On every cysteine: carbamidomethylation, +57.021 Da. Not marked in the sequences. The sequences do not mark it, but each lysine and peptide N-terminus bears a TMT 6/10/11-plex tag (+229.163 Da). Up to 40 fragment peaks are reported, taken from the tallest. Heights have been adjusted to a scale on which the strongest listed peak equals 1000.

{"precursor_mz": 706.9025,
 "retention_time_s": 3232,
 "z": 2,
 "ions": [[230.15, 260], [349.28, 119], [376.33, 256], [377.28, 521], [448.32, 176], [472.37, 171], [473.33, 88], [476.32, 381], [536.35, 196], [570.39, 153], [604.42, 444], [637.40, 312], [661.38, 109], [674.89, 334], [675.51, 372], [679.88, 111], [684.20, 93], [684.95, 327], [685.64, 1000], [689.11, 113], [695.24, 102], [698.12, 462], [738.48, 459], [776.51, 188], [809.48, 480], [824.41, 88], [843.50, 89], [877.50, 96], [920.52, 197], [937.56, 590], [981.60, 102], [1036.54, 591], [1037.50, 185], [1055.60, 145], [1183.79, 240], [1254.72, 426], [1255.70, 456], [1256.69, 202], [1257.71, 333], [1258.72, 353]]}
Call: FVQATTCK
Certainty: confident, 99%
Matched intensity: 52%
Cleavages seen: 7 of 7
Protein's organism: Homo sapiens
Observed mass: 1411.790 Da
Peak identities:
349.28: a1
376.33: y1
377.28: b1
448.32: a2
476.32: b2
536.35: y2
604.42: b3
637.40: y3
675.51: b4
698.12: precursor-H2O^2
738.48: y4
776.51: b5
809.48: y5
877.50: b6
920.52: y6-NH3
937.56: y6
1036.54: y7

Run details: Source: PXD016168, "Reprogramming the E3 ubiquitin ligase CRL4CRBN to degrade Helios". The sample was sourced from Homo sapiens. Proteolysis: trypsin. Fragmentation: CID; instrument: Orbitrap Fusion Lumos. The fragment scans are low resolution (about ±0.5 m/z).